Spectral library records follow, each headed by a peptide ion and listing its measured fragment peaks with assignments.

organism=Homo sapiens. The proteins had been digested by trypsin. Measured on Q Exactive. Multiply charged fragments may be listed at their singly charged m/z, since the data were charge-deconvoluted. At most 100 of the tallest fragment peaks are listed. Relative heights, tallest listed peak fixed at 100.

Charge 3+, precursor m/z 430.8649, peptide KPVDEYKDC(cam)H
89.894	1	?
91.058	15	?
98.061	1	?
98.984	41	?
101.108	6	a1
102.055	6	imm E
110.071	34	imm H
112.087	1	?
116.071	2	?
126.055	2	?
129.102	62	?
130.086	1	?
133.043	4	imm C(cam)
136.076	34	imm Y
147.113	2	?
149.045	7	?
150.615	1	?
151.043	1	?
156.077	45	y1
159.414	2	?
167.056	30	?
168.056	8	?
169.052	3	?
169.133	67	?
175.119	5	?
189.024	1	?
193.097	6	?
197.128	19	?
199.108	2	?
204.134	2	?
208.953	15	?
210.951	7	?
215.103	4	?
217.081	1	?
224.204	1	?
225.043	5	?
226.042	2	?
226.118	2	?
229.104	1	?
234.947	1	?
245.074	4	?
261.155	2	?
276.066	1	?
280.116	2	y4^2
292.166	2	?
298.095	9	y2-18
299.081	5	?
312.154	12	PVD internal
316.107	24	y2
318.921	2	?
342.016	8	?
344.975	17	?
359.028	39	?
360.028	95	?
361.026	100	?
413.075	7	?
415.036	6	?
417.166	7	y6-18^2
422.169	2	?
423.225	2	b4-17
441.196	9	PVDE internal
483.684	4	y7^2
489.728	2	?
504.249	1	?
536.237	1	DEYK internal
551.281	1	b5-18
552.264	2	b5-17
558.743	2	?
559.232	12	y4
567.222	2	YKDC(cam) internal
569.293	4	b5
572.739	4	y9-18^2
576.256	1	?
596.223	1	?
651.261	2	?
671.310	2	?
722.292	23	y5
732.344	2	?
833.310	2	?
847.374	1	?
851.332	5	y6
948.350	2	y7-18
966.361	27	y7
1003.516	1	?
1007.403	2	?
1065.420	6	?
1065.431	12	y8
1162.481	35	y9
1273.543	5	?
How sure: 99%